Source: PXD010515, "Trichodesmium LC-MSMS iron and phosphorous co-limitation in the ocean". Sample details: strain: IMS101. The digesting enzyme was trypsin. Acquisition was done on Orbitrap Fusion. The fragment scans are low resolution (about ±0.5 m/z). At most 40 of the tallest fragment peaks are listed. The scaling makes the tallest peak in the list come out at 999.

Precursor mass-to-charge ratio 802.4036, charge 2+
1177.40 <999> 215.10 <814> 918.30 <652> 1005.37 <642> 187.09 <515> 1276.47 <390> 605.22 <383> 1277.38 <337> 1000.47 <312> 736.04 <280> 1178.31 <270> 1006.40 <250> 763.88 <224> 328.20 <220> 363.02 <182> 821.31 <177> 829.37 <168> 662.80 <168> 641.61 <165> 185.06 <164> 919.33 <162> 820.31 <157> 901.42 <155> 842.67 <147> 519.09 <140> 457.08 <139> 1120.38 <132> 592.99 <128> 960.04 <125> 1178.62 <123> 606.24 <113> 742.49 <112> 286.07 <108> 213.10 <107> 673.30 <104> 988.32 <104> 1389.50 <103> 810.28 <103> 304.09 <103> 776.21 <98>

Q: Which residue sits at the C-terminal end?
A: Arginine, symbol R.

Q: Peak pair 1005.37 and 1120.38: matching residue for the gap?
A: The residue mass of aspartate (D) is 115.03, which matches the gap of 115.01.

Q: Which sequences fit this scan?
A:
1. TLIVGDSPTDIEMGR, probability 99%

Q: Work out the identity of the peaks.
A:
| m/z | ion |
|---|---|
| 363.02 | y3 +MGR |
| 605.22 | y5 +IE |
| 821.31 | y7 +TD |
| 918.30 | y8 +P |
| 1005.37 | y9 +S |
| 1120.38 | y10 +D |
| 1177.40 | y11 +G |
| 1276.47 | y12 +V |
| 1389.50 | y13 +I |
| 215.10 | b2 +TL |
| 328.20 | b3 +I |
| 988.32 | y9-NH3 |
| 187.09 | a2 |
| 606.24 | y5 13C |
| 919.33 | y8 13C |
| 1006.40 | y9 13C |
| 1178.31 | y11 13C |
| 1277.38 | y12 13C |

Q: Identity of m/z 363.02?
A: mz=363.02; ion=y3; description=the last 3 residues (MGR), charge 1+

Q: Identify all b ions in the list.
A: b2 and b3.